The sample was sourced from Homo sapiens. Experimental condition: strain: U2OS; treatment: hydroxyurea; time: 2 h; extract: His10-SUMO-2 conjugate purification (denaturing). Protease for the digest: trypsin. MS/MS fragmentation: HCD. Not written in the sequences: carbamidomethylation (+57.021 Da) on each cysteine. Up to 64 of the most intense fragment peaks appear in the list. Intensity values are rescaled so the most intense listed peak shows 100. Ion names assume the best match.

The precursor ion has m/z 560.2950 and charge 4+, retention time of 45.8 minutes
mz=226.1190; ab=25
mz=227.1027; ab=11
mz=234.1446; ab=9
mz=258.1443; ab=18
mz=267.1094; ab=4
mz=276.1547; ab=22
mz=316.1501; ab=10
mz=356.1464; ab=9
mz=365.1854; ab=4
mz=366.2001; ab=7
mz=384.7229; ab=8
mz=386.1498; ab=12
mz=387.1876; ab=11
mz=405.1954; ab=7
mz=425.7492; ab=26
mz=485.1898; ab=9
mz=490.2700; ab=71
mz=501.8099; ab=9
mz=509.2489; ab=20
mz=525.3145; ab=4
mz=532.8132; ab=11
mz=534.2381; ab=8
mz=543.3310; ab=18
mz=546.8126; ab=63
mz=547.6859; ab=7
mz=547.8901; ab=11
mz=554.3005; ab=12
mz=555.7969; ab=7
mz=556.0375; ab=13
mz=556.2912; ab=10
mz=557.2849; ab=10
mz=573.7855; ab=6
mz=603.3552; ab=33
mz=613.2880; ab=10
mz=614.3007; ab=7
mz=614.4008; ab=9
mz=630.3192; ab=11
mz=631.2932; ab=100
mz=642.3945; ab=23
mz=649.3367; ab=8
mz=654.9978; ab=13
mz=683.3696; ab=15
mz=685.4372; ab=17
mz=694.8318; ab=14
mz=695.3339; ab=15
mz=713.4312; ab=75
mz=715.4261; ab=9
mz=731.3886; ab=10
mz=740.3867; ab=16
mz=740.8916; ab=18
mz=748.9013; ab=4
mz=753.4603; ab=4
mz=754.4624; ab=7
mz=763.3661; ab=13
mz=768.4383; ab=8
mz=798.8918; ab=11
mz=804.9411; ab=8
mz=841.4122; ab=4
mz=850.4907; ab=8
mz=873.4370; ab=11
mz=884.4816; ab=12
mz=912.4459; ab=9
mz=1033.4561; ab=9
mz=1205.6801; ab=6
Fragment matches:
| m/z | ion |
|---|---|
| 276.1547 | y2+ +EK |
| 405.1954 | y3+ +E |
| 534.2381 | y4+ +E |
| 631.2932 | y5+ +P |
| 316.1501 | y5++ |
| 873.4370 | y7+ +NK |
| 1033.4561 | y8+ +C |
| 573.7855 | y9++ +L |
| 630.3192 | y10++ +L |
| 694.8318 | y11++ +E |
| 763.3661 | y12++ +H |
| 509.2489 | y12+++ |
| 798.8918 | y13++ +A |
| 543.3310 | b5+ |
| 642.3945 | b6+ +V |
| 713.4312 | b7+ +A |
| 850.4907 | b8+ +H |
| 425.7492 | b8++ |
| 490.2700 | b9++ +E |
| 546.8126 | b10++ +L |
| 1205.6801 | b11+ +L |
| 603.3552 | b11++ |
| 683.3696 | b12++ +C |
| 740.3867 | b13++ +N |
| 654.9978 | b17+++ |
| 258.1443 | y2-H2O+ |
| 387.1876 | y3-H2O+ |
| 613.2880 | y5-H2O+ |
| 525.3145 | b5-H2O+ |
| 731.3886 | b13-H2O++ |
| 614.4008 | a6+ |
| 685.4372 | a7+ |
| 555.7969 | prec-H2O++++ |
| 556.0375 | prec-NH3++++ |
| 227.1027 | internal PE |
| 267.1094 | internal HE |
| 356.1464 | internal PEE |
| 485.1898 | internal PEEE |
| 556.2912 | prec-NH3++++ iso1 |
| 695.3339 | y11++ iso1 |
| 740.8916 | b13++ iso1 |
Peptide matches: {"TRALTVAHELLCNKPEEEK": "99%"}
Calculated monoisotopic mass: 2237.1474 Da | Error: +1.6 ppm | Intensity explained: 79% | Bonds covered: 13 of 18 | Order not shown by the fragments: T1-T5, E18-K19